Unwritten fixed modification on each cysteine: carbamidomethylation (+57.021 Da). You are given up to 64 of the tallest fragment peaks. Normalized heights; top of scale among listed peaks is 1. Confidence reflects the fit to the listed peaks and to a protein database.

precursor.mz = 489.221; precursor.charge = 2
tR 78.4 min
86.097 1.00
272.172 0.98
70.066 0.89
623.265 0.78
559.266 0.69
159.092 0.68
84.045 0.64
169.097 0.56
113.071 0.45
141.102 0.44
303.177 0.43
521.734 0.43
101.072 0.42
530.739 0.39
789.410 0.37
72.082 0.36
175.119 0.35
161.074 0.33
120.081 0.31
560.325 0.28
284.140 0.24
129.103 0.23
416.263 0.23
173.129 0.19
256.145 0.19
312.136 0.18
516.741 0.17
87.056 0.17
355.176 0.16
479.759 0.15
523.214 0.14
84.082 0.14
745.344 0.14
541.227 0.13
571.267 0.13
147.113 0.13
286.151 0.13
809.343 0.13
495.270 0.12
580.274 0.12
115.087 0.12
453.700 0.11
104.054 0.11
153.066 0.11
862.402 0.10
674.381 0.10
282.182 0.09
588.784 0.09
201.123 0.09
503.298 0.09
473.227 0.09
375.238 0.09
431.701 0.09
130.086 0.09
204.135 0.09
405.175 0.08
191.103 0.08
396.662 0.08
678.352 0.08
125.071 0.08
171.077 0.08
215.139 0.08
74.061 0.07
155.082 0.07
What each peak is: 70.066 -> imm P; 623.265 -> y5+; 559.266 -> y5-CH4SO+; 159.092 -> imm W; 169.097 -> b2+; 141.102 -> a2+; 175.119 -> y1+; 312.136 -> y5++; 355.176 -> b3+; 745.344 -> y6-CH4SO+; 809.343 -> y6+; 453.700 -> y7++; 104.054 -> imm M; 405.175 -> y6++; 396.662 -> y6-NH3++
Match: APWPGM[Oxidation]M[Oxidation]R
P(correct): 95%
Bond coverage: 4 of 7; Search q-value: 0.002; Precursor neutral mass: 976.427 Da

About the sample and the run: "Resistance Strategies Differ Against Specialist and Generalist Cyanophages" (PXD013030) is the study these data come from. Cleaved with trypsin. Peptides were fragmented with HCD and the spectra were recorded on Q Exactive.